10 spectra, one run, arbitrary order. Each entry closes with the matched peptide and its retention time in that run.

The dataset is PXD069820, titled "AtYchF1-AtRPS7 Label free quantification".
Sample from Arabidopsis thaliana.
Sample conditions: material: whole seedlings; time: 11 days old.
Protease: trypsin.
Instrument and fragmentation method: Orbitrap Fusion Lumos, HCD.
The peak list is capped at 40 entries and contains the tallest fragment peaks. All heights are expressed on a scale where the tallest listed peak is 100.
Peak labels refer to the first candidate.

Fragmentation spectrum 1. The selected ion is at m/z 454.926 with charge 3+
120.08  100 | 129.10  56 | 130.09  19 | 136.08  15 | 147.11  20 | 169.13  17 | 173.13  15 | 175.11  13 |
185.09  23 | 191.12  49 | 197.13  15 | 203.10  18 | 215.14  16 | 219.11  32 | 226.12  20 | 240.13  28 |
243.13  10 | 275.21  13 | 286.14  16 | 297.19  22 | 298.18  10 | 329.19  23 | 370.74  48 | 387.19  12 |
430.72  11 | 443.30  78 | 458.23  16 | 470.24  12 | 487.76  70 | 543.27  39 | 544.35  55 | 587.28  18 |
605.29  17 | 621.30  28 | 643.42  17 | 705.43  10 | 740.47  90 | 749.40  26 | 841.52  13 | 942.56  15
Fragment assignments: y1 = 147.11, y2 = 275.21, y4 = 443.30, y5 = 544.35, y6 = 643.42, y7 = 740.47, y7(2+) = 370.74, y8 = 841.52, y9 = 942.56, b2 = 219.11, y1-18 = 129.10, y1-17 = 130.09, b6-18 = 605.29, a2 = 191.12, int(PV-28) = 169.13, int(TT-28) = 175.11, int(TT-18) = 185.09, int(PV) = 197.13, int(TT) = 203.10, int(PAK) = 297.19, int(TPV) = 298.18, imm. F = 120.08
First choice: FATTTTPVTPAKK, 0.99
Eluted at 16.1 min

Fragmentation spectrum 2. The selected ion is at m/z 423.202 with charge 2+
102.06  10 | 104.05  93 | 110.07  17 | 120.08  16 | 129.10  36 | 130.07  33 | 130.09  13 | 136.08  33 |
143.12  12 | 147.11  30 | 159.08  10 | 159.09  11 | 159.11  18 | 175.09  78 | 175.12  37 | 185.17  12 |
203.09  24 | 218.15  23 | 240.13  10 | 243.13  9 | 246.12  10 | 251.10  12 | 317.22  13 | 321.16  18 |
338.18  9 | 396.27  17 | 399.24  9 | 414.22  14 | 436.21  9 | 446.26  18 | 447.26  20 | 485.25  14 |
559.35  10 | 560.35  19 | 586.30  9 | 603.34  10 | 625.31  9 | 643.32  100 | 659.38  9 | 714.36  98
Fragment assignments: y1 = 175.12, y2 = 338.18, y3 = 485.25, y4 = 586.30, y5 = 643.32, y6 = 714.36, b2 = 203.09, y2-17 = 321.16, y5-18 = 625.31, a2 = 175.09, int(GT) = 159.08, imm. M = 104.05, imm. F = 120.08, imm. Y = 136.08
First choice: MAGTFYR, 0.99
Eluted at 19.1 min

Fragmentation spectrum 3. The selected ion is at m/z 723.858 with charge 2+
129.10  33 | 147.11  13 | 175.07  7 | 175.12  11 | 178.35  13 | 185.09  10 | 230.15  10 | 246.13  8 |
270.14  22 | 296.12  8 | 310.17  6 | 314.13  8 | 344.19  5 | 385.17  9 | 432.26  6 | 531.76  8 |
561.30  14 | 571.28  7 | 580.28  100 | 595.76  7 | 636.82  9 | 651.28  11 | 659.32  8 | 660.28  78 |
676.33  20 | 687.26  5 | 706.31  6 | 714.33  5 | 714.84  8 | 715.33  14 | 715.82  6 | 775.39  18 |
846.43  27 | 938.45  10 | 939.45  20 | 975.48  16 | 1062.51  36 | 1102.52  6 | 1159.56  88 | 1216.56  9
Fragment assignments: y1 = 175.12, y3 = 432.26, y4 = 561.30, y5 = 676.33, y6 = 775.39, y7 = 846.43, y8 = 975.48, y9 = 1062.51, y9(2+) = 531.76, y10 = 1159.56, y10(2+) = 580.28, y11(2+) = 636.82, b2 = 175.07, y10-18(2+) = 571.28, b3-18 = 270.14, int(PS) = 185.09, int(PSE-18) = 296.12, int(PSE) = 314.13, int(PSEA) = 385.17
First choice: SSLPSEAVDEKER, 0.99
Eluted at 15.8 min

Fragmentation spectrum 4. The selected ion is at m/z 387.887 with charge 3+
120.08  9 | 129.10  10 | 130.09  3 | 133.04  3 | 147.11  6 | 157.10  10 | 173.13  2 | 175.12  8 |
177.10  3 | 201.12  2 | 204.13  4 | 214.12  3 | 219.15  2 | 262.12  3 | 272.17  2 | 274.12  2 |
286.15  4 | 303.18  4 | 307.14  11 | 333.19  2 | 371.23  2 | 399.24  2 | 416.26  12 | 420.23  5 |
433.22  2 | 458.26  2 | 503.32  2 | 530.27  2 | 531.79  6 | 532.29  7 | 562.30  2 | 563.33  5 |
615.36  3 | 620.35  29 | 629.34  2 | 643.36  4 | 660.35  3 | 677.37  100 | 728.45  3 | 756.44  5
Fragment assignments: y1 = 147.11, y2 = 307.14, y3 = 420.23, y7(2+) = 458.26, y8(2+) = 531.79, b4 = 532.29, b5 = 629.34, y1-18 = 129.10, y1-17 = 130.09, a2 = 219.15, imm. F = 120.08, imm. C(cam) = 133.04
First choice: VFREPIIC[+57.0215]K, 0.99
Eluted at 21.5 min

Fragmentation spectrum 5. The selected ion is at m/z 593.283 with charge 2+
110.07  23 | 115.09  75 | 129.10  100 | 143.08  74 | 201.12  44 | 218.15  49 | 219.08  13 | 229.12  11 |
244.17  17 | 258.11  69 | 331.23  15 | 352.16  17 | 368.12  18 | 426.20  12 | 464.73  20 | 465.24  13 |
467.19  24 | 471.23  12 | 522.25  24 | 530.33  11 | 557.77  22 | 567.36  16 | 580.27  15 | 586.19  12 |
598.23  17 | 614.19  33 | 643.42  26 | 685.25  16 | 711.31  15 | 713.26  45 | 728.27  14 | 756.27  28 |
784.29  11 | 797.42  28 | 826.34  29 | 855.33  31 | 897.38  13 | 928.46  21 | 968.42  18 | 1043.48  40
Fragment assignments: y2 = 218.15, y3 = 331.23, y5 = 567.36, y7 = 797.42, y8 = 928.46, y8(2+) = 464.73, y9 = 1043.48, y9(2+) = 522.25, y10(2+) = 557.77, b2 = 143.08, b3 = 258.11, b7 = 756.27, b8 = 855.33, b9 = 968.42, y2-17 = 201.12, a2 = 115.09, a7 = 728.27, int(DHV) = 352.16, int(DDH) = 368.12, int(DDHV) = 467.19, imm. H = 110.07
First choice: AADMDDHVLKA, 0.99
Eluted at 30.2 min

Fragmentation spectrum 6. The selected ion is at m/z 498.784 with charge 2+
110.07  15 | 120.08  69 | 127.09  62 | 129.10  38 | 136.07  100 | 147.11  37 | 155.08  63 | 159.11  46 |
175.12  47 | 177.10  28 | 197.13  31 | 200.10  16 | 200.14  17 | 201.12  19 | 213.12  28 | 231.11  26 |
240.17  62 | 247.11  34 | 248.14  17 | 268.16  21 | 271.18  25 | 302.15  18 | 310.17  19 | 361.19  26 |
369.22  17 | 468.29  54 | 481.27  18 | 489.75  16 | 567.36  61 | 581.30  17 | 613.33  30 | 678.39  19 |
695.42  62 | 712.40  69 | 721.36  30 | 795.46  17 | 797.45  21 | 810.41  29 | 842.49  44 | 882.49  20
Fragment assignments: y2 = 213.12, y3 = 369.22, y4 = 468.29, y5 = 567.36, y6 = 695.42, y7 = 842.49, b2 = 155.08, b3 = 302.15, y6-17 = 678.39, a2 = 127.09, imm. F = 120.08
First choice: GPFQVVRPP, 0.99
Eluted at 34.4 min

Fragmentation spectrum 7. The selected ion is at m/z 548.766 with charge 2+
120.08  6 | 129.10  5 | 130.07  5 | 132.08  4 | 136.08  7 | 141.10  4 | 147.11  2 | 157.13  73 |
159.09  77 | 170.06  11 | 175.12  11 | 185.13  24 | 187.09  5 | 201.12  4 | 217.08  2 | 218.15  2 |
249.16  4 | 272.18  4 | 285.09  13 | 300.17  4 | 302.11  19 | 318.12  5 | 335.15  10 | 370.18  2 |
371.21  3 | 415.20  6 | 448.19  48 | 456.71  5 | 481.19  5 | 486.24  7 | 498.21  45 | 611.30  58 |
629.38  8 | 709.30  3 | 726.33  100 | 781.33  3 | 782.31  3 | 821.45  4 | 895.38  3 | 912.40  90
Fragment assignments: y1 = 175.12, y2 = 335.15, y3 = 498.21, y4 = 611.30, y5 = 726.33, y6 = 912.40, y6(2+) = 456.71, b2 = 185.13, b3 = 371.21, b4 = 486.24, y2-17 = 318.12, y3-17 = 481.19, y5-17 = 709.30, y6-17 = 895.38, y6-17(2+) = 448.19, a2 = 157.13, int(LW-28) = 272.18, int(LW) = 300.17, int(WD) = 302.11, int(LWD) = 415.20, imm. Y = 136.08, imm. W = 159.09
First choice: ALWDIYC[+57.0215]R, 0.99
Eluted at 46.6 min

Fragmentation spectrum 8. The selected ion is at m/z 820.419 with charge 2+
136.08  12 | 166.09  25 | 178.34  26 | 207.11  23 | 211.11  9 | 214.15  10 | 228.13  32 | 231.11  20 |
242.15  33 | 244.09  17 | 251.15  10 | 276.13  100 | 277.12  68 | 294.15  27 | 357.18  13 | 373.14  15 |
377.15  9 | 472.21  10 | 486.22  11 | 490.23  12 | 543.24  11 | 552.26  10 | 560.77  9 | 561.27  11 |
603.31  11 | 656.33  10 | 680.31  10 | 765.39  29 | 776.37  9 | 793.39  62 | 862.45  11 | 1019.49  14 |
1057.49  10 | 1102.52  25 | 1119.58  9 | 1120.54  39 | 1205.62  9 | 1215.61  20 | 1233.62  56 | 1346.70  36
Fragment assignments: y1 = 166.09, y2 = 294.15, b2 = 228.13, b3 = 357.18, b4 = 486.22, b6 = 656.33, b7 = 793.39, b9 = 1019.49, b10 = 1120.54, b10(2+) = 560.77, b11 = 1233.62, b12 = 1346.70, y2-18 = 276.13, y2-17 = 277.12, b2-17 = 211.11, b7-17 = 776.37, b10-18 = 1102.52, b10-17(2+) = 552.26, b11-18 = 1215.61, a7 = 765.39, a11 = 1205.62, int(LQ-28) = 214.15, int(LQ) = 242.15, int(NE) = 244.09, int(NEE) = 373.14, int(NEEV) = 472.21, b10(2+) M+1 = 561.27
First choice: INEEVAHPETLLQF, 0.99
Eluted at 54.5 min

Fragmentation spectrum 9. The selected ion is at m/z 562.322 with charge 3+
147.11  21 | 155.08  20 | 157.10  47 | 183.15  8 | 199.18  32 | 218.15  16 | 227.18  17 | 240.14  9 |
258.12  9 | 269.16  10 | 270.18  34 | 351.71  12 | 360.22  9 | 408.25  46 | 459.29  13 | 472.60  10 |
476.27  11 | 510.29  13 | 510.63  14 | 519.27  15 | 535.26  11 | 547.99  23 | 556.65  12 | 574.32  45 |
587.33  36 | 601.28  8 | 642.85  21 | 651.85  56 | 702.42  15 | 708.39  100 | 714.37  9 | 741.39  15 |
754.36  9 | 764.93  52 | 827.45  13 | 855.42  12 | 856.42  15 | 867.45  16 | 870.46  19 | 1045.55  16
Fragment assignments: y1 = 147.11, y2 = 218.15, y4 = 360.22, y5 = 459.29, y6 = 574.32, y7 = 702.42, y7(2+) = 351.71, y8(2+) = 408.25, y10 = 1045.55, y11(2+) = 587.33, y12(2+) = 651.85, y13(2+) = 708.39, y13(3+) = 472.60, y14(2+) = 764.93, y14(3+) = 510.29, b1 = 157.10, b2 = 270.18, b7 = 870.46, y12-18(2+) = 642.85, parent-17(3+) = 556.65, int(LI-28) = 199.18, int(LI) = 227.18, y14(3+) M+1 = 510.63
First choice: [+43.0058]-LLIEKDDLKDVAAAK, 0.85; another sequence or form, 0.15
Eluted at 43.3 min

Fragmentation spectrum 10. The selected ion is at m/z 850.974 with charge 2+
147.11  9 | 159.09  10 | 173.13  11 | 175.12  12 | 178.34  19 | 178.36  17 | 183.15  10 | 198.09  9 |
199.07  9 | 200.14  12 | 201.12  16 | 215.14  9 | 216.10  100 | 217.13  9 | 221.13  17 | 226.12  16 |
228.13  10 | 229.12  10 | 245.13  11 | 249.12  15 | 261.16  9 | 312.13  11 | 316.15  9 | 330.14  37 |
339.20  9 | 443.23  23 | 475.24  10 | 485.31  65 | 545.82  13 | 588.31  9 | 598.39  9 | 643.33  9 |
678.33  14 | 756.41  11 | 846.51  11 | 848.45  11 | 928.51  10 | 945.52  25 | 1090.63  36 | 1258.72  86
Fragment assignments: y1 = 147.11, y4 = 485.31, y5 = 598.39, y7 = 846.51, y9 = 1090.63, y9(2+) = 545.82, y11 = 1258.72, b2 = 216.10, b3 = 330.14, b4 = 443.23, b2-18 = 198.09, b2-17 = 199.07, b3-18 = 312.13, int(NL-28) = 200.14, int(TL) = 215.14, int(PF-28) = 217.13, int(FT-28) = 221.13, int(PQ) = 226.12, int(NL) = 228.13, int(PF) = 245.13, int(FT) = 249.12, int(LPQ) = 339.20
First choice: NTNLPAPFFTLPQLK, 0.99
Eluted at 59.4 min